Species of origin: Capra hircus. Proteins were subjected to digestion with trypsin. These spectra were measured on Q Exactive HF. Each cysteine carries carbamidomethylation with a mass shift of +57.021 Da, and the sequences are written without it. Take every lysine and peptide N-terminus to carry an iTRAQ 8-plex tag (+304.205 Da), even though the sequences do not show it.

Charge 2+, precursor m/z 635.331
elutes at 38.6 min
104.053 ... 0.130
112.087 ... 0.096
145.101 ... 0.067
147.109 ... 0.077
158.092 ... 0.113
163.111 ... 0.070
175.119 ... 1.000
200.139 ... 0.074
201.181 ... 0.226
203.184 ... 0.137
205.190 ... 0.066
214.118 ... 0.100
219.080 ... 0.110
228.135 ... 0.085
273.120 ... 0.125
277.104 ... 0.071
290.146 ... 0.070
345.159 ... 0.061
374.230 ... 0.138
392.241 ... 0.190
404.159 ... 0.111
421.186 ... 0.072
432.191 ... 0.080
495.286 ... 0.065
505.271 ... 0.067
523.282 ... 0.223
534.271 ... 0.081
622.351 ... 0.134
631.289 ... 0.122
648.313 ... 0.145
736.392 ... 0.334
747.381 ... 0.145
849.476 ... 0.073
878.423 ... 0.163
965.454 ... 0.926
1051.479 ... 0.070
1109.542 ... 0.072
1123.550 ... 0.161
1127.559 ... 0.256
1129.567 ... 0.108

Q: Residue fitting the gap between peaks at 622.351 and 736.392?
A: The match is asparagine (N): gap 114.041, residue mass 114.043.

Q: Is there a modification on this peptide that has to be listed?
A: No, none.

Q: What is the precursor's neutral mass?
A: By the relation M = (m/z − 1.00728) × 2, M is 1268.647 Da.

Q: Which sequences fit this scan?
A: SMVNLMDR, 99%

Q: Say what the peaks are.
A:
y1: 175.119
y2: 290.146
y3: 421.186
y4: 534.271
y5: 648.313
y6: 747.381
y7: 878.423
b1: 392.241
b2: 523.282
b3: 622.351
b4: 736.392
b5: 849.476
y1-NH3: 158.092
y2-NH3: 273.120
y3-NH3: 404.159
y5-NH3: 631.289
b2-H2O: 505.271
a2: 495.286
int. NL-CO: 200.139
int. VN: 214.118
int. NL: 228.135
int. MVN: 345.159
immonium M: 104.053
immonium R-NH3: 112.087